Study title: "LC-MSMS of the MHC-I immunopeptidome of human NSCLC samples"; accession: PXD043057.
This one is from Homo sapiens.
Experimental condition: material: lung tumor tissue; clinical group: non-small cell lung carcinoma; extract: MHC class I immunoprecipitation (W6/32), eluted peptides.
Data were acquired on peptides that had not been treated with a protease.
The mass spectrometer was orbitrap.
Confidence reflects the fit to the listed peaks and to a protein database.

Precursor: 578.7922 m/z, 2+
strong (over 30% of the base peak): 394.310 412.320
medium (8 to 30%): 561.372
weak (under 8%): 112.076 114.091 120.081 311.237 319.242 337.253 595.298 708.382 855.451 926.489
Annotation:
595.298,y4+
708.382,y5+
855.451,y6+
926.489,y7+
120.081,Imm-F
Matches:
1. ETAFLSWFR | highly likely
Modifications: none; Monoisotopic mass: 1155.5713 Da; Precursor mass error: -1.3 ppm; Explained intensity: 6%; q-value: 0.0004; Protein's organism: Homo sapiens; Neutral mass: 1155.570 Da